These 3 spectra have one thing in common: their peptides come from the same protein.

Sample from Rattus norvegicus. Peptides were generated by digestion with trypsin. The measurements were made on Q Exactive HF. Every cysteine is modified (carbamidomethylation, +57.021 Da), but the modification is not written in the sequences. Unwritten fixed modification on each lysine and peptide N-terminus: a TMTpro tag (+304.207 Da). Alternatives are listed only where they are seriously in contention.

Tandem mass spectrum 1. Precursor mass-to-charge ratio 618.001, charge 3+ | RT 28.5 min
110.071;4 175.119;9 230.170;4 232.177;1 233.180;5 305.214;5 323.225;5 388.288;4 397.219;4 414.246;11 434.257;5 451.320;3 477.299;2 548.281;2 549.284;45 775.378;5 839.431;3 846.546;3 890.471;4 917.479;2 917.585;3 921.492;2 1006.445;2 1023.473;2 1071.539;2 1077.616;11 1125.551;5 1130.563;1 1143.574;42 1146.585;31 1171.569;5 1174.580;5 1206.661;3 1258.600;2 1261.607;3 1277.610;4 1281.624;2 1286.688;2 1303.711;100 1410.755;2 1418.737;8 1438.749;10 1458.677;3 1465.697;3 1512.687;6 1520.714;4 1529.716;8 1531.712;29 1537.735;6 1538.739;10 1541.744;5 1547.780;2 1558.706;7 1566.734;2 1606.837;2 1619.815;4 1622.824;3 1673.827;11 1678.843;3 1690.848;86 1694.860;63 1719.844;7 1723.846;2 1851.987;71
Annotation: 175.119 y1; 305.214 tag ion; 397.219 y4-NH3; 414.246 y4; 434.257 b1; 549.284 b2; 775.378 b4; 846.546 y5; 890.471 int(PECAK); 917.585 y6; 1006.445 b6; 1077.616 y7; 1206.661 y8; 1286.688 y9-NH3; 1303.711 y9; 1410.755 a7; 1418.737 y10; 1438.749 b7; 1606.837 b9; 1851.987 p
Leading candidate: EDPECAKPAAR
Confidence: 99%

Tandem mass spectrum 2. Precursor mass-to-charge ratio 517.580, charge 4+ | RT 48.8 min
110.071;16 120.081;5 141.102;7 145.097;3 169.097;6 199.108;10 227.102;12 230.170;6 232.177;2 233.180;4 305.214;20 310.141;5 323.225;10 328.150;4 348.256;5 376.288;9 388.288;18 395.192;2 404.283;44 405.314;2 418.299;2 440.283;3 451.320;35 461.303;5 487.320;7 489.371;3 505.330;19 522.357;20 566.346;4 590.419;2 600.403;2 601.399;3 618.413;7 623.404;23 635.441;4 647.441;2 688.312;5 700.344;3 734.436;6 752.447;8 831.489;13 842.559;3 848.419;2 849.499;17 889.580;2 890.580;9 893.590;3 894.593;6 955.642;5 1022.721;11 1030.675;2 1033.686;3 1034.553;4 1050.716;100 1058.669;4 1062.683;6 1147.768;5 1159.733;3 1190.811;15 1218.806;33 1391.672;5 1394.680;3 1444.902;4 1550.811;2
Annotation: 141.102 int(PA-CO); 169.097 int(PA); 199.108 int(PE-CO); 227.102 int(PE); 305.214 tag ion; 310.141 int(PET-H2O); 328.150 int(PET); 376.288 a1; 395.192 int(PAPE); 404.283 b1; 451.320 y1; 487.320 b2-H2O; 505.330 b2; 522.357 y2; 590.419 a3; 600.403 b3-H2O; 601.399 b6-NH3++; 618.413 b3; 623.404 y3; 647.441 int(TIK); 734.436 y4-H2O; 752.447 y4; 831.489 y5-H2O; 849.499 y5; 1022.721 a4; 1033.686 b4-NH3; 1050.716 b4; 1147.768 b5; 1190.811 a6; 1218.806 b6; 1444.902 b8
Leading candidate: VTIKPAPETAK
Confidence: 99%

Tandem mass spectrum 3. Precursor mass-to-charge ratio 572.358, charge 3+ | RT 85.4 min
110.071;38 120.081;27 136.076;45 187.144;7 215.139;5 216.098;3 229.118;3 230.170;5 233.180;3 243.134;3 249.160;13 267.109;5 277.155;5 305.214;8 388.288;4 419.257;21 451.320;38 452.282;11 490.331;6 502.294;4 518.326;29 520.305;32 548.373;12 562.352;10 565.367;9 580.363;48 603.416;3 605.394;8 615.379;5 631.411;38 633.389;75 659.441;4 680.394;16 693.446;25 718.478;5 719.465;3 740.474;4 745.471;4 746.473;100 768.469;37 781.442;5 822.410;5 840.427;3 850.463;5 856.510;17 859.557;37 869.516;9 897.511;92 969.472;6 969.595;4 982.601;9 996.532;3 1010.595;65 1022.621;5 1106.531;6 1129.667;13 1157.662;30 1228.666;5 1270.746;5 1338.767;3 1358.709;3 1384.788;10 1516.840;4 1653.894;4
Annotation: 136.076 immonium Y; 187.144 int(TL-CO); 215.139 int(TL); 243.134 int(LE); 249.160 int(IY-CO); 277.155 int(IY); 305.214 tag ion; 419.257 b1; 451.320 y1; 502.294 b2-H2O; 520.305 b2; 562.352 y2-H2O; 580.363 y2; 605.394 a3; 615.379 b3-H2O; 633.389 b3; 693.446 y3; 718.478 a4; 746.473 b4; 856.510 y4; 859.557 b5; 969.595 y5; 1022.621 b6
Leading candidate: NTLIIYLEK
Confidence: 99%

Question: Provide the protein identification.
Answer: Complement C3 (C3, P01026).